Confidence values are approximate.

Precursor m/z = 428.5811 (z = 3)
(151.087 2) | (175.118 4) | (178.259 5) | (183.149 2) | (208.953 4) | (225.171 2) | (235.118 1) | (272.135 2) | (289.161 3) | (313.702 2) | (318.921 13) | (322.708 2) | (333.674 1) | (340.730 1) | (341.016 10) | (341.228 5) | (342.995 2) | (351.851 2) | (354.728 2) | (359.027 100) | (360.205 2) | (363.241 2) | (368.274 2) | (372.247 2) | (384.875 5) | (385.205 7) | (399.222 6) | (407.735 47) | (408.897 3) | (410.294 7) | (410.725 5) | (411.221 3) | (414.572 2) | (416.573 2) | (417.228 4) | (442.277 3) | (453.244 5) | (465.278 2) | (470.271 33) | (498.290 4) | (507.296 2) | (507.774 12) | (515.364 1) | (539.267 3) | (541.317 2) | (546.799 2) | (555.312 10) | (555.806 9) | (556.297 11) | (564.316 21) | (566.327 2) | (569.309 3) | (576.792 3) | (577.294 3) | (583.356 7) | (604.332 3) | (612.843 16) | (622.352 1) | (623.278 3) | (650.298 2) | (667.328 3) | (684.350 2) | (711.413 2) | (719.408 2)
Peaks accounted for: 175.118 is y_1; 272.135 is y_2-NH3; 289.161 is y_2; 341.228 is b_3; 399.222 is y_6-NH3++; 407.735 is y_6++; 442.277 is a_4; 453.244 is b_4-NH3; 470.271 is b_4; 498.290 is b_8++; 507.774 is y_8++; 546.799 is b_9-NH3++; 555.312 is b_9++; 555.806 is y_9-NH3++; 556.297 is y_4-NH3; 564.316 is y_9++; 566.327 is b_5-NH3; 583.356 is b_5; 684.350 is y_5-NH3; 711.413 is b_6
Hits:
- RIAELQQRNR [99%]
Molecular formula: C52H94N22O16; Calculated mass: 1282.7218 Da; Bonds covered: 8 of 9; Observed mass: 1282.721 Da; Order not shown by the fragments: Q7-R8

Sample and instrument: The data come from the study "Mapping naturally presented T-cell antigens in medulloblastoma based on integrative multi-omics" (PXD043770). The sample under study is from Homo sapiens. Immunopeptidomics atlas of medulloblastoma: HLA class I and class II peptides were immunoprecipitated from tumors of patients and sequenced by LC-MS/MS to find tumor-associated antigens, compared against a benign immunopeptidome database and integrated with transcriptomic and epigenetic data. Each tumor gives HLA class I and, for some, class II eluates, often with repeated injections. Sample details: material: brain tumor tissue; clinical group: medulloblastoma; extract: HLA class I immunoprecipitation (W6/32). A protease was not used on the sample before the peptides were measured. Mass spectrometer Orbitrap Fusion Lumos, fragmentation CID.